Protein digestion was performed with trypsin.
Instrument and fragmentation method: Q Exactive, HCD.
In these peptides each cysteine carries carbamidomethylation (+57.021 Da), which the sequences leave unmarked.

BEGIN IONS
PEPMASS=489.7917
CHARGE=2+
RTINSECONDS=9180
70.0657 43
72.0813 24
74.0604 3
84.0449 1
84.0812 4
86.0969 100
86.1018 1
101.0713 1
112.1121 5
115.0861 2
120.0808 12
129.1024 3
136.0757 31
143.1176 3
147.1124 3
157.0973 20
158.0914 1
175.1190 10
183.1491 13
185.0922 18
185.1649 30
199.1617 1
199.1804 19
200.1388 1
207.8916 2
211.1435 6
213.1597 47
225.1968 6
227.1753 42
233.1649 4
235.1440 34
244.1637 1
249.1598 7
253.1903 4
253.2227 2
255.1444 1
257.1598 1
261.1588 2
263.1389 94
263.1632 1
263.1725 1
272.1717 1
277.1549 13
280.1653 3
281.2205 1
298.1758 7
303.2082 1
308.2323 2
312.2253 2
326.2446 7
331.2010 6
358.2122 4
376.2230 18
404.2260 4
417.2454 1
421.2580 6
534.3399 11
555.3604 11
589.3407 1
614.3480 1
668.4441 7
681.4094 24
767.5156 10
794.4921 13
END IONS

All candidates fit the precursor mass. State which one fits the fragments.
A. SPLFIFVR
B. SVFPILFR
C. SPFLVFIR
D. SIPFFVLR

Best fit: A
Series b and y, matched ions: 7 for A, 1 for B, 4 for C and 4 for D.

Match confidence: 0.99
Marked peaks:
* 86.10 = imm(L/I)
* 70.07 = imm(P)
* 72.08 = imm(V)
* 681.41 = y5
* 157.10 = a2
* 185.09 = b2
* 794.49 = y6
* 120.08 = imm(F)
* 534.34 = y4
* 175.12 = y1
* 298.18 = b3
* 421.26 = y3
* 404.23 = y3-NH3
* 358.21 = int PLF
* 280.17 = b3-H2O
* 158.09 = y1-NH3
* 257.16 = y2-NH3